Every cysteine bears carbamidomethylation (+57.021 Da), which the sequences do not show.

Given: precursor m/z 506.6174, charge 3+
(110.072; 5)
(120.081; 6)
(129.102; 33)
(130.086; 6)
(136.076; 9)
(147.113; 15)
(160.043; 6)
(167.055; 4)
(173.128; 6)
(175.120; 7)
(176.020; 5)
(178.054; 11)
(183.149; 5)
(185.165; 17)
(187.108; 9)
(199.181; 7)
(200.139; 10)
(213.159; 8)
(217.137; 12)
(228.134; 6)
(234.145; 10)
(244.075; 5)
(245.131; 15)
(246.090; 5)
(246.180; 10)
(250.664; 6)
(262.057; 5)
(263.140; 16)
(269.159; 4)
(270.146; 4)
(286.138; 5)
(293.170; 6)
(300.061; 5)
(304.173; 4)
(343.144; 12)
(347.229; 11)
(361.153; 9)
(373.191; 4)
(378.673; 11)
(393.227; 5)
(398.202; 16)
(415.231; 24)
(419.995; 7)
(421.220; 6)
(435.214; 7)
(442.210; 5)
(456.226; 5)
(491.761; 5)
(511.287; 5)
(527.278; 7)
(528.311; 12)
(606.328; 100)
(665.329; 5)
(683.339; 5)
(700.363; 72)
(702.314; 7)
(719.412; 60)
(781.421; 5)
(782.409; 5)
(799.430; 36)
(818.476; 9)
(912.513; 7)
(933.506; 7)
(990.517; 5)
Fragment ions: 147.113 y1; 246.180 y2; 347.229 y3; 606.328 y5; 719.412 y6; 818.476 y7; 933.506 y8; 990.517 y9; 415.231 b4; 528.311 b5; 293.170 b6++; 700.363 b7; 799.430 b8; 912.513 b9; 129.102 y1-H2O; 130.086 y1-NH3; 245.131 y4-H2O++; 398.202 b4-NH3; 511.287 b5-NH3; 683.339 b7-NH3; 781.421 b8-H2O; 782.409 b8-NH3; 185.165 int(VI-CO); 200.139 int(NI-CO); 213.159 int(VI); 228.134 int(NI); 286.138 int(IGD); 343.144 int(VCT-H2O); 361.153 int(VCT); 373.191 int(IVC)
Peptide call: KTANIGDVIVCTVK
Estimated confidence: 99%
Runners-up: nothing close
Mods: only the fixed ones
Chemical formula: C65H116N18O21S
Error: +1.4 ppm
Bonds covered: 9 of 13
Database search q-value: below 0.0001
Species: Staphylococcus aureus
Neutral mass: 1516.830 Da

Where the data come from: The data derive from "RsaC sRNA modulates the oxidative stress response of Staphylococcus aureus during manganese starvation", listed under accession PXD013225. Sample: Staphylococcus aureus. Sample conditions: material: cytoplasmic proteins; method: label-free nanoLC-MS/MS. Protease used: trypsin.